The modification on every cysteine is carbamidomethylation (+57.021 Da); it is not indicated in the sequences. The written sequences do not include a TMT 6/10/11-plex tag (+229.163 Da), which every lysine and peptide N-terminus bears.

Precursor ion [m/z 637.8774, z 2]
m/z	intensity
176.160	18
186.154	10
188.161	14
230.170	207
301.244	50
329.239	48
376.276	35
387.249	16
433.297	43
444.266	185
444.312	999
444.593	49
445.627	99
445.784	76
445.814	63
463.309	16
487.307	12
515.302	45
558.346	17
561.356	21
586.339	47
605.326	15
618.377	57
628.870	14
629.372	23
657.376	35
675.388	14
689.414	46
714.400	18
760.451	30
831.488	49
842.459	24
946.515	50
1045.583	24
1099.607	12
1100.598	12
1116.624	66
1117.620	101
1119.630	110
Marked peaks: 376.28 y1 +K, 433.30 y2 +G, 561.36 y3 +Q, 618.38 y4 +G, 689.41 y5 +A, 760.45 y6 +A, 831.49 y7 +A, 946.52 y8 +D, 329.24 b1 +V, 444.27 b2 +D, 515.30 b3 +A, 586.34 b4 +A, 657.38 b5 +A, 714.40 b6 +G, 842.46 b7 +Q, 301.24 a1, 487.31 a3, 558.35 a4, 628.87 precursor-H2O 2+, 230.17 whole tag
Plausible peptides:
1. VDAAAGQGK (prob. 0.99)
Chemical formula: C49[13C]8H97N13[15N]2O17
Calculated monoisotopic mass: 1273.7396 Da
Share of listed intensity explained: 37%
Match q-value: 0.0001
From protein: Ribosome-binding protein 1 (Rrbp1, F1M853)
Precursor neutral mass: 1273.740 Da
Order taken from the database: none

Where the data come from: Species of origin: Rattus norvegicus. Recorded for this sample: strain: INS-1E; material: cell lysate; medium: Krebs-Ringer bicarbonate HEPES buffer; multiplexed conditions: high glucose 16.7 mM and low glucose 2.5 mM at 5, 30 and 60 min. Digestion of the proteins employed trypsin. Instrument | LTQ Orbitrap Elite.